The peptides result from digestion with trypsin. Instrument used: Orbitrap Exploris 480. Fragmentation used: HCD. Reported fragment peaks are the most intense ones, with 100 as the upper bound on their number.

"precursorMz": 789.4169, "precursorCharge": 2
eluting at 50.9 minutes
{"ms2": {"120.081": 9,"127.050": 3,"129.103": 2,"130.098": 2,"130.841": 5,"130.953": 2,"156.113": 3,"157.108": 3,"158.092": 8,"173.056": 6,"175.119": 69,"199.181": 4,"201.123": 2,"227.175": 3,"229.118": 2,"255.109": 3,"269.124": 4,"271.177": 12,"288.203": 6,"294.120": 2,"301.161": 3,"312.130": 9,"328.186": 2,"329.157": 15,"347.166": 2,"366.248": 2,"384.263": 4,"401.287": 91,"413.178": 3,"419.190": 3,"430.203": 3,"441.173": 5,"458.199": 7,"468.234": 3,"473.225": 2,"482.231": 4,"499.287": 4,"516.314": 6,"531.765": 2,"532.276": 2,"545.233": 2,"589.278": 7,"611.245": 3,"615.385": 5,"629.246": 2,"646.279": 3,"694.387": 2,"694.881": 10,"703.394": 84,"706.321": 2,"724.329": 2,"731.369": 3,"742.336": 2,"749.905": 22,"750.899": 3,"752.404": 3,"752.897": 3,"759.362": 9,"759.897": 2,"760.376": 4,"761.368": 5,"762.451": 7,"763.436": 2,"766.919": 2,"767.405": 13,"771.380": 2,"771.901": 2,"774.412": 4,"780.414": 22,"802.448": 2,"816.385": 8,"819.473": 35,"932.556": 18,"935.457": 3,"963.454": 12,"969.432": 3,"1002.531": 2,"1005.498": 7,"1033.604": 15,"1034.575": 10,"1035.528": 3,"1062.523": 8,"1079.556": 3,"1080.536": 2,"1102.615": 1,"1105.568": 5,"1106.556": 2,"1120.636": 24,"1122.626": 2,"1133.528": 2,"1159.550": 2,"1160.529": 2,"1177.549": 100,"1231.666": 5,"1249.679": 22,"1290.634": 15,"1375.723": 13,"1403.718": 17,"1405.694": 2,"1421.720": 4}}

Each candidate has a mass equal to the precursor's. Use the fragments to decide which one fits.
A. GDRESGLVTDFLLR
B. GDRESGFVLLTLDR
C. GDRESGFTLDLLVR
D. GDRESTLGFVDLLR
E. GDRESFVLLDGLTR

It is D, GDRESTLGFVDLLR. Matched b and y ion counts: 15 for A, 10 for B, 13 for C, 27 for D and 10 for E.

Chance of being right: 0.99
Marked peaks:
1177.549	b11+
401.287	y3+
703.394	y12++
175.119	y1+
819.473	y7+
1120.636	y10+
1249.679	y11+
780.414	parent-H2O++
932.556	y8+
1403.718	b13+
329.157	b3+
1033.604	y9+
1290.634	b12+
1375.723	a13+
271.177	y2-NH3+
963.454	b9+
694.881	y12-NH3++
120.081	F immonium
312.130	b3-NH3+
759.362	b7+
1062.523	b10+
816.385	b8+
158.092	y1-NH3+
458.199	b4+
762.451	y6+
589.278	b11++
173.056	b2+
516.314	y4+
288.203	y2+
615.385	y5+
441.173	b4-NH3+
1231.666	y11-H2O+
499.287	y4-NH3+
384.263	y3-NH3+
199.181	int. LL-CO
482.231	b9++
430.203	a4+
935.457	a9+
731.369	a7+
419.190	int. GFVD
157.108	y1-H2O+
301.161	a3+
227.175	int. LL
646.279	b6+
545.233	b5+
201.123	int. DL-CO
229.118	int. DL
742.336	b7-NH3+
531.765	b10++
473.225	b9-H2O++
1160.529	b11-NH3+
328.186	int. VDL
694.387	y12-H2O++
802.448	y7-NH3+